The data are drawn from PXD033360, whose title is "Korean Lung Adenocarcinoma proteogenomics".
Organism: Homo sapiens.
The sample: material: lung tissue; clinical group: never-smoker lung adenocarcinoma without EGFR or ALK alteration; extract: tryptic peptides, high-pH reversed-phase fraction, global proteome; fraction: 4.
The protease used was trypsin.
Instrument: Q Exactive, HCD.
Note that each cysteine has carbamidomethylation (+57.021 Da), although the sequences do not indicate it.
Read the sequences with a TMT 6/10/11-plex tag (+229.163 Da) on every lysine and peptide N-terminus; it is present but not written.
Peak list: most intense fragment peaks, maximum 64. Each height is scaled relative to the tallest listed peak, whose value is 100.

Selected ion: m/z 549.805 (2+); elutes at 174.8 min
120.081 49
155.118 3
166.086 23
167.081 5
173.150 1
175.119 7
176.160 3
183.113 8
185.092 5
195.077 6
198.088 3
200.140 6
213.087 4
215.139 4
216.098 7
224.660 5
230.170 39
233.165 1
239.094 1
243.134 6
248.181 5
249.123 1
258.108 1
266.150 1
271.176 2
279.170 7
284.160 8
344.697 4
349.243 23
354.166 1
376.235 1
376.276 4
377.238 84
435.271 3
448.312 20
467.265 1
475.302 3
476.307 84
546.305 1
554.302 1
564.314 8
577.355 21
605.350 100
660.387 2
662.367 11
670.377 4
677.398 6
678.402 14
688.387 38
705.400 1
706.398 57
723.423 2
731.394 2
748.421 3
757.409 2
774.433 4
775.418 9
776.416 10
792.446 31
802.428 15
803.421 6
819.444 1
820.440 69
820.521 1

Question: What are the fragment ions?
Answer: 120.081 imm F; 166.086 y1; 198.088 int(TN-18); 216.098 int(TN); 230.170 whole tag; 279.170 y2; 349.243 a1; 377.238 b1; 448.312 a2; 476.307 b2; 577.355 a3; 605.350 b3; 678.402 a4; 688.387 b4-18; 706.398 b4; 792.446 a5; 802.428 b5-18; 803.421 b5-17; 820.440 b5

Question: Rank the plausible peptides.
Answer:
1. FVETNLF | 0.98

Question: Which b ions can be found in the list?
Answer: b1, b2, b3, b4 and b5.

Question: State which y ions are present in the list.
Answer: y1 and y2.

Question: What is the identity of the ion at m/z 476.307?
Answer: m/z 476.307: b2, the first 2 residues (FV), charge 1+.